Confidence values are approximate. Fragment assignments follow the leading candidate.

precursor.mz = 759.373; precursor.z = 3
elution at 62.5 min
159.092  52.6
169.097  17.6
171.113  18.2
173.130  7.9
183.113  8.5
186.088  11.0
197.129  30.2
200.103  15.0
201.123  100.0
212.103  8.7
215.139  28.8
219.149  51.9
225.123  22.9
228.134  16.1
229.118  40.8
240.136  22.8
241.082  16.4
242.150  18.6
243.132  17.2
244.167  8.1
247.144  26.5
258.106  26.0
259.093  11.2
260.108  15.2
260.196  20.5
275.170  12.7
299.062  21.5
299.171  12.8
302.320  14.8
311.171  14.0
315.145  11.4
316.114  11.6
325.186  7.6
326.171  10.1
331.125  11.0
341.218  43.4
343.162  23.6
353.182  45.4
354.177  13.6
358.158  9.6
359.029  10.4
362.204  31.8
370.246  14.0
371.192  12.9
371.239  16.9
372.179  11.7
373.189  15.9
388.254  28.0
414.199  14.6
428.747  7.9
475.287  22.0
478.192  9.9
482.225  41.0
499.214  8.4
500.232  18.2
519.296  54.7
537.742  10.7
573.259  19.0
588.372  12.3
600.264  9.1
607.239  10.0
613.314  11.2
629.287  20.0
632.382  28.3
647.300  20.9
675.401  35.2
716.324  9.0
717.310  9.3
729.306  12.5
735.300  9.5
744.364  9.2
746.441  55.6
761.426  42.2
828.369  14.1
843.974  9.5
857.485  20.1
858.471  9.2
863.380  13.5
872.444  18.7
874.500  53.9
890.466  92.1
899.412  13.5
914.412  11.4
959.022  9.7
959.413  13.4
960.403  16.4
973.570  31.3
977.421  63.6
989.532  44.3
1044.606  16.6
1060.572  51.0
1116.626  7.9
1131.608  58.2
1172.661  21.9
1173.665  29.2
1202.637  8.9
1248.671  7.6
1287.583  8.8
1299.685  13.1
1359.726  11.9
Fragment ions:
  215.139 a2
  225.123 b2-18
  240.136 internal PAA
  242.150 internal AAV
  243.132 b2
  260.196 y2
  311.171 internal PAAA
  331.125 internal SEN
  353.182 b3-18
  354.177 internal NPAA
  358.158 internal VEE
  370.246 y3-18
  371.192 b3
  372.179 internal EEI
  373.189 internal IMQ
  388.254 y3
  478.192 internal FSEN
  482.225 b4-18
  500.232 b4
  519.296 y4
  629.287 b5-18
  632.382 y5
  647.300 b5
  716.324 b6-18
  717.310 b6-17
  761.426 y6
  863.380 b7
  872.444 y7-18
  890.466 y7
  959.413 b8-18
  960.403 b8-17
  977.421 b8
  989.532 y8
  1060.572 y9
  1131.608 y10
  1202.637 y11
  1287.583 b12
  1299.685 y12
ID: ELQEFSENPAAAVEEIMQLK
Match confidence: 99%
Mods: none; Calculated mass: 2275.1042 Da; Measured neutral mass: 2275.097 Da

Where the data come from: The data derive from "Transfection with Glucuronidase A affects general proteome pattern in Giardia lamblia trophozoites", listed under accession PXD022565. The analysed material came from Giardia duodenalis assemblage B. Conditions of this sample: strain: WBC6; material: trophozoites; genotype: wild type (untransfected); medium: modified TYI-S-33. Proteins were proteolysed with trypsin. Fragmentation by HCD; spectra measured on Q Exactive HF.